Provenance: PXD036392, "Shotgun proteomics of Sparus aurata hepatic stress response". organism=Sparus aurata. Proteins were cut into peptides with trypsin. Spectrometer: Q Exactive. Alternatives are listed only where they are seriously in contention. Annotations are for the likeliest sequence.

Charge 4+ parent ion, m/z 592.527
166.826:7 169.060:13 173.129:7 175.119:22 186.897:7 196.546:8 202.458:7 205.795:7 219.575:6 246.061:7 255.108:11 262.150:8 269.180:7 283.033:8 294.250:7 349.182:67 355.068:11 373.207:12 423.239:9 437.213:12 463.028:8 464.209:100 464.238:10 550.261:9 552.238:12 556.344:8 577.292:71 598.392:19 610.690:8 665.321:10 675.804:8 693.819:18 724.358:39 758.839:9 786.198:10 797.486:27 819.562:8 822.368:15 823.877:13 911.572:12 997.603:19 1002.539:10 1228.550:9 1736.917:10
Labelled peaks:
  175.119 y1
  262.150 y2
  349.182 y3
  464.209 y4
  577.292 y5
  724.358 y6
  437.213 b4
  552.238 b5
  665.321 b6
  550.261 b9++
  1228.550 b10
  693.819 b12++
  822.368 b14++
First choice: LGEHDIYRN(deam)EGTEQFIDSSR, 95%
Modified residues: deamidation on N9
Chemical formula: C100H151N29O38
Share of listed intensity explained: 56%
Backbone bonds with an ion: 12 of 19
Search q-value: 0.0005
Observed mass: 2366.079 Da